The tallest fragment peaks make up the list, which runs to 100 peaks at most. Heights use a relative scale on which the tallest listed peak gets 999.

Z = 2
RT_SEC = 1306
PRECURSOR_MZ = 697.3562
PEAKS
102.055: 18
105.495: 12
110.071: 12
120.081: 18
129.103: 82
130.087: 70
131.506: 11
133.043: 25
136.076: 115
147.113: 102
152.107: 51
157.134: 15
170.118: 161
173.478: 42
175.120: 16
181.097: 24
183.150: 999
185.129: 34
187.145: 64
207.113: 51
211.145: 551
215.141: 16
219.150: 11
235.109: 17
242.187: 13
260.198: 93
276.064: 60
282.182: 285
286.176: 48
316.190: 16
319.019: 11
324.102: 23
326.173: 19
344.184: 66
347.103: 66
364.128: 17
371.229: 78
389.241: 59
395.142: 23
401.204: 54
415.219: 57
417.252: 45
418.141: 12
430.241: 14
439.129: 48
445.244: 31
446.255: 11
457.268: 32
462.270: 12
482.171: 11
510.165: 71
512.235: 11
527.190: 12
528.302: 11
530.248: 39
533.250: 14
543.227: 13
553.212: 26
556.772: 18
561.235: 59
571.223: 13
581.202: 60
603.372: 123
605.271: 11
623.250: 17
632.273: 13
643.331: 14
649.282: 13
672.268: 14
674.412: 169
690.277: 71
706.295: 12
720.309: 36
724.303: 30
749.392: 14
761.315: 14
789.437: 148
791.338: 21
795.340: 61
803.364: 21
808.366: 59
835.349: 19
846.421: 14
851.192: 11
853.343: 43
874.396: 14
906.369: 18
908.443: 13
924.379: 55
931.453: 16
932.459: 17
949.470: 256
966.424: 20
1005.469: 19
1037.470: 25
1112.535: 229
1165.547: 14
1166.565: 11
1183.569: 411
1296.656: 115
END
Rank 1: PLAYC[Carbamidomethyl]DAK[hydroxyisobutyryl]EIK (strong, 90%)
Modifications: carbamidomethylation on C5 and hydroxyisobutyrylation on K8
Elemental formula: C62H100N14O20S
Error: +1.4 ppm
Backbone bonds with an ion: 10 of 10
Fragment matches: 147.113 y1 | 260.198 y2 | 389.241 y3 | 603.372 y4 | 674.412 y5 | 789.437 y6 | 949.470 y7 | 1112.535 y8 | 556.772 y8²⁺ | 1183.569 y9 | 1296.656 y10 | 211.145 b2 | 282.182 b3 | 445.244 b4 | 605.271 b5 | 720.309 b6 | 791.338 b7 | 1005.469 b8 | 129.103 y1-H2O | 130.087 y1-NH3 | 242.187 y2-H2O | 371.229 y3-H2O | 931.453 y7-H2O | 183.150 a2 | 417.252 a4 | 157.134 LA-CO internal | 185.129 LA internal | 207.113 AY-CO internal | 235.109 AY internal | 276.064 C[Carbamidomethyl]D internal | 286.176 AK[hydroxyisobutyryl] internal | 316.190 K[hydroxyisobutyryl]E-CO internal | 324.102 YC[Carbamidomethyl] internal | 326.173 K[hydroxyisobutyryl]E-H2O internal | 344.184 K[hydroxyisobutyryl]E internal | 347.103 C[Carbamidomethyl]DA internal | 395.142 AYC[Carbamidomethyl] internal | 401.204 DAK[hydroxyisobutyryl] internal | 415.219 AK[hydroxyisobutyryl]E internal | 439.129 YC[Carbamidomethyl]D internal | 457.268 K[hydroxyisobutyryl]EI internal | 510.165 AYC[Carbamidomethyl]D internal | 528.302 AK[hydroxyisobutyryl]EI internal | 530.248 DAK[hydroxyisobutyryl]E internal | 561.235 C[Carbamidomethyl]DAK[hydroxyisobutyryl] internal | 102.055 immonium E | 133.043 immonium C(cam) | 136.076 immonium Y | 932.459 y7-H2O iso1

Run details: The material is from Mus musculus. The peptides result from digestion with trypsin. Which instrument and fragmentation? Q Exactive Plus and HCD.